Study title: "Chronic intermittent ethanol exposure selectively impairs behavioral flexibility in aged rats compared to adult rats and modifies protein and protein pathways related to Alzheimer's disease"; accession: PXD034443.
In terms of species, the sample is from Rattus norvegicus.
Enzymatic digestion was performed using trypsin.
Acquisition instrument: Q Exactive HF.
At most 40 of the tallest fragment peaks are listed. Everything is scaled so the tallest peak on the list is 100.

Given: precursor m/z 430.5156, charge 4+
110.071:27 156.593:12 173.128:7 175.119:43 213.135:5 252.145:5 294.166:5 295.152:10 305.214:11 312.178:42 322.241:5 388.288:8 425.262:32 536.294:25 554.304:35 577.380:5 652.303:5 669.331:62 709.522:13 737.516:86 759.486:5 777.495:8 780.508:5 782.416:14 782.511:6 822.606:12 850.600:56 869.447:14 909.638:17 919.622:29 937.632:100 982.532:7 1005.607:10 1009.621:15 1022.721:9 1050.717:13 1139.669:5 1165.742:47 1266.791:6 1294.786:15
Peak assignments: immonium H (110.071); y(2)²⁺ (156.593); y(1) (175.119); y(3)²⁺ (213.135); y(2)-H2O (294.166); y(2)-NH3 (295.152); cleaved tag (305.214); y(2) (312.178); y(3) (425.262); y(4)-H2O (536.294); y(4) (554.304); y(5)-NH3 (652.303); y(5) (669.331); a(1) (709.522); b(1) (737.516); y(6) (782.416); a(2) (822.606); b(2) (850.600); y(7) (869.447); a(3) (909.638); b(3)-H2O (919.622); b(3) (937.632); y(8) (982.532); a(4) (1022.721); b(4) (1050.717); b(5) (1165.742); a(6) (1266.791); b(6) (1294.786)
Sequences that fit: {"[TMTpro]-K[TMTpro]LSLDELHR": 0.99}
Mods: a TMTpro tag on the N-terminus and a TMTpro tag on K1
Chemical formula: C64[13C]14H133N17[15N]4O21
Precursor mass error: -0.2 ppm
Explained intensity: 90%
Cleavages seen: 8 of 8
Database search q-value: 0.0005
From protein: Sodium/potassium-transporting ATPase subunit alpha-1 (Atp1a1, P06685)
Position in protein: 45-53
Taxon: Rattus norvegicus